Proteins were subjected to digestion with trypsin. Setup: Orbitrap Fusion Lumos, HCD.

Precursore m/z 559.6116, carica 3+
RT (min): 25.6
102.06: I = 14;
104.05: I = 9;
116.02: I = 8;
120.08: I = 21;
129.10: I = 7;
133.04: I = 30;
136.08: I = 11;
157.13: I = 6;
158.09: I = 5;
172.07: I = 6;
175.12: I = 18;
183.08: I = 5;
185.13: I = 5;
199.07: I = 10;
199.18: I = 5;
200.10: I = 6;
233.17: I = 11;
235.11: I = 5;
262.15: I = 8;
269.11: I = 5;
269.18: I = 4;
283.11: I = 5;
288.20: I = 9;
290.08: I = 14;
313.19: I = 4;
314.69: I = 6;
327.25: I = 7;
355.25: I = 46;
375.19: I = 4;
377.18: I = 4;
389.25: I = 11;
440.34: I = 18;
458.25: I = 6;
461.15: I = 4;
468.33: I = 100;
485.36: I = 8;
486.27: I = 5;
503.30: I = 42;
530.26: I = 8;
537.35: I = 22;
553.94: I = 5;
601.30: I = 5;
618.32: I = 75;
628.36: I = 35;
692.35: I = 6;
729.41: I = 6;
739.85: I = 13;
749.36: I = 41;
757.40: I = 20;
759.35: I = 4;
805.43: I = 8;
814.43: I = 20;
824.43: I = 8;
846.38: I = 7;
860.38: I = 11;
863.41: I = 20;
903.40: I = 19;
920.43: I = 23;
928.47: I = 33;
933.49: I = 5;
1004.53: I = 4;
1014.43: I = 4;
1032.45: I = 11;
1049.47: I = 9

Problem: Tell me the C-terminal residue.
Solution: Arginine, written R.

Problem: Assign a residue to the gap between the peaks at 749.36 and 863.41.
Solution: The spacing of 114.05 matches asparagine (N), whose residue mass is 114.04.

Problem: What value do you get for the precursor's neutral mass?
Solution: Applying (m/z − 1.00728) × 3 yields 1675.813 Da.

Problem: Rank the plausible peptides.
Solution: RVVIC[Carbamidomethyl]EGNMDNTLR
Confidence: 99%

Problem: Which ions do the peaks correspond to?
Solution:
y1	175.12
y2	288.20
y3	389.25
y4	503.30
y5	618.32
y6	749.36
y6^2	375.19
y7	863.41
y8	920.43
y9	1049.47
b3	355.25
b4	468.33
b5	628.36
b5^2	314.69
b6	757.40
b7	814.43
b8	928.47
b9^2	530.26
y1-NH3	158.09
y4-NH3	486.27
y5-NH3	601.30
y7-NH3	846.38
y8-NH3	903.40
y9-NH3	1032.45
a3	327.25
a4	440.34
a6	729.41
p-NH3^3	553.94
internal-GN	172.07
internal-C[Carbamidomethyl]E	290.08
internal-C[Carbamidomethyl]EGN	461.15
imm(E)	102.06
imm(M)	104.05
imm(C(cam))	133.04

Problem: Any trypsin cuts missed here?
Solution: 1; cleavage was missed after R1.

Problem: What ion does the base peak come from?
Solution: m/z 468.33 is identified as b4, representing the first 4 residues (RVVI), charge 1+.

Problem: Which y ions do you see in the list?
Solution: y1, y2, y3, y4, y5, y6, y7, y8 and y9.

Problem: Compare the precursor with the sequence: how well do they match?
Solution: theoretical_mz=559.6117; error=-0.3 ppm.